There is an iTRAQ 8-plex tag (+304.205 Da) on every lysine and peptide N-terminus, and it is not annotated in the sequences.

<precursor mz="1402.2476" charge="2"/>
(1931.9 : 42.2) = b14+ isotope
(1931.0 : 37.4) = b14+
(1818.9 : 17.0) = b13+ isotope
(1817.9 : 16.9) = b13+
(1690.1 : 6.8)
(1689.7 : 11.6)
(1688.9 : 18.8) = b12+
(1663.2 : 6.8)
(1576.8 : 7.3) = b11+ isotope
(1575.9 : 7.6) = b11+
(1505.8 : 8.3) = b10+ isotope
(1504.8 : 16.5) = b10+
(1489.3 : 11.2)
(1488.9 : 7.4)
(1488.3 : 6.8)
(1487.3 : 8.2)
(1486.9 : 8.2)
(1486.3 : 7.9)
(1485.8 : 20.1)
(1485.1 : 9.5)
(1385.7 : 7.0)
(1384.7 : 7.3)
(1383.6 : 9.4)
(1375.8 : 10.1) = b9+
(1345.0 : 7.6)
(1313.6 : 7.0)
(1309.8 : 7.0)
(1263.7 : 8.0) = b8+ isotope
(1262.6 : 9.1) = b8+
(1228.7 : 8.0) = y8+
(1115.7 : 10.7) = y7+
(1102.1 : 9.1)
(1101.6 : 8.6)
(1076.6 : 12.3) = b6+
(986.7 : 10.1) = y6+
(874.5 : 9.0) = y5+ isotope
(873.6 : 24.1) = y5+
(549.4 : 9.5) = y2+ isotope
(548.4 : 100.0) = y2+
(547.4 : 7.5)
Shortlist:
* EYFGQFGEIEAIELPIDPK: secure, 99%
Mods: only the fixed ones | Chemical formula: C117[13C]14H199N27[15N]2O38 | Theoretical neutral mass: 2802.4941 Da | Matched intensity: 69% | Bond coverage: 9 of 18 | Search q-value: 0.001 | Measured neutral mass: 2802.481 Da | Residues whose order the peaks leave open: E1-F6, G7-E8, P15-D17, P18-K19

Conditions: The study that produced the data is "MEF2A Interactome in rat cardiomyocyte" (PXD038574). The sample is from Rattus norvegicus. Recorded for this sample: strain: Sprague Dawley; material: primary neonatal cardiomyocytes; treatment: anti-Flag immunoprecipitation; medium: DMEM/F12 with 10% fetal bovine serum; mixed conditions: 3 Flag-MEF2A transfected and 3 non-transfected control IPs. Peptides were produced with trypsin as the protease. Setup: Orbitrap Fusion, CID. Low-resolution MS/MS; allow 0.5 m/z on fragment masses.